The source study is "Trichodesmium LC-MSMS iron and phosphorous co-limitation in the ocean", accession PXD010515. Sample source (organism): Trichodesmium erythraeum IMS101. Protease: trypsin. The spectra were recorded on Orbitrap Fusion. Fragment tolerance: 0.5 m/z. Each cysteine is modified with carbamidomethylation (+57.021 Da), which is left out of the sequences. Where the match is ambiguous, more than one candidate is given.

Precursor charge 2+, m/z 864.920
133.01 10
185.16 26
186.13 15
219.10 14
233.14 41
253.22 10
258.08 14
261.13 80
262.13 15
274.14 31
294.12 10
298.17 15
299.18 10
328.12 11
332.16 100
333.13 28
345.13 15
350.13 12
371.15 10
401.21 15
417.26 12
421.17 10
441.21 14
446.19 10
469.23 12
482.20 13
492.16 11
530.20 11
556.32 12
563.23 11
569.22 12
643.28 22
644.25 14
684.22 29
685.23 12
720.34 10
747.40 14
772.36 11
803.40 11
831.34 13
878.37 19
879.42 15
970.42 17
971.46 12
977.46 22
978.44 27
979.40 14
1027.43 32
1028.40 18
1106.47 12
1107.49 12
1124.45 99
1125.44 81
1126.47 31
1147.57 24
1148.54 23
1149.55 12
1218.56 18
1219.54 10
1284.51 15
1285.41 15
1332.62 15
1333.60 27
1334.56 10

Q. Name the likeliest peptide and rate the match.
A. IFALCPGPTESDFFK, 0.99

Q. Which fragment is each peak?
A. 233.14 [a2] | 261.13 [b2] | 294.12 [y2] | 332.16 [b3] | 417.26 [a4] | 441.21 [y3] | 556.32 [y4] | 643.28 [y5] | 772.36 [y6] | 970.42 [y8] | 971.46 [y8 iso1] | 1027.43 [y9] | 1028.40 [y9 iso1] | 1106.47 [y10-18] | 1107.49 [y10-17] | 1124.45 [y10] | 1125.44 [y10 iso1] | 1284.51 [y11] | 1285.41 [y11 iso1]

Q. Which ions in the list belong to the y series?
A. y2, y3, y4, y5, y6, y8, y9, y10 and y11.

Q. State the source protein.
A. Short-chain dehydrogenase/reductase SDR (Tery_1795, Q114M0), residues 176 to 190.

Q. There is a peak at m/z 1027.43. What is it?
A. It is y9 at m/z 1027.43: the last 9 residues (GPTESDFFK), charge 1+.

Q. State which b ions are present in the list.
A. b2 and b3.